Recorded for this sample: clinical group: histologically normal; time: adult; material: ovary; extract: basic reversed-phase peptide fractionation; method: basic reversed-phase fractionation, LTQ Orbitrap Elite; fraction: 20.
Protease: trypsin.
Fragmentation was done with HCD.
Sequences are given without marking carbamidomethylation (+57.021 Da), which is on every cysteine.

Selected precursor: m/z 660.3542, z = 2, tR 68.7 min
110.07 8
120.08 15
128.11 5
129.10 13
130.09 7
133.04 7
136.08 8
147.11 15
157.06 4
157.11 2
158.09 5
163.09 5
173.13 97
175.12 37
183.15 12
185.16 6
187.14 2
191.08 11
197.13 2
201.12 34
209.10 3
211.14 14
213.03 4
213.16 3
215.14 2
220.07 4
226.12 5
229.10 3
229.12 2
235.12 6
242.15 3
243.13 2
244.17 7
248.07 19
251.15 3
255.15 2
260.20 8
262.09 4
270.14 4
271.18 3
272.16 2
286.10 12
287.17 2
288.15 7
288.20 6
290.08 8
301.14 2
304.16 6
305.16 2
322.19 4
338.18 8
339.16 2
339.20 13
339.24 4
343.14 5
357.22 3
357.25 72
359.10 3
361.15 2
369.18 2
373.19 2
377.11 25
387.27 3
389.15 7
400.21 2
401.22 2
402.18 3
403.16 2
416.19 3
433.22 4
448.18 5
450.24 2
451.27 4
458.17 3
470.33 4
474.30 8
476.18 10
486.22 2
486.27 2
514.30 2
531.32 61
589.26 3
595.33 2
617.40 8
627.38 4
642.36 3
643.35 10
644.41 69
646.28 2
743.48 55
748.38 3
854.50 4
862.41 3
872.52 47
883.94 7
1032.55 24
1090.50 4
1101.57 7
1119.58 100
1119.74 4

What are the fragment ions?
* 1119.58 = y10
* 173.13 = a2
* 644.41 = y6
* 531.32 = y5
* 743.48 = y7
* 872.52 = y8
* 175.12 = y1
* 201.12 = b2
* 377.11 = int(SCE)
* 1032.55 = y9
* 248.07 = int(SC)
* 476.18 = int(SCEV)
* 290.08 = int(CE)
* 474.30 = y4
* 1101.57 = y10-H2O
* 288.15 = b3
* 133.04 = immonium C(cam)
* 389.15 = int(CEV)
* 288.20 = y2
* 185.16 = int(VL-CO)
* 158.09 = y1-NH3
* 448.18 = b4
* 343.14 = int(ISC-H2O)
* 220.07 = int(SC-CO)
* 262.09 = int(CE-CO)
* 854.50 = y8-H2O
* 627.38 = y6-NH3
* 270.14 = b3-H2O
* 271.18 = y2-NH3
* 359.10 = int(SCE-H2O)
* 387.27 = y3
* 213.16 = int(VL)
* 229.12 = int(EV)
* 514.30 = y5-NH3
* 157.11 = y1-H2O
* 361.15 = int(ISC)

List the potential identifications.
SISCEVLGSVLR (99%)

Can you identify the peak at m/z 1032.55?
m/z 1032.55 represents y9, namely the last 9 residues (CEVLGSVLR), charge 1+.

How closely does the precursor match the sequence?
The computed m/z is 660.3530; the error is therefore +1.8 ppm.

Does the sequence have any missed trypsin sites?
No.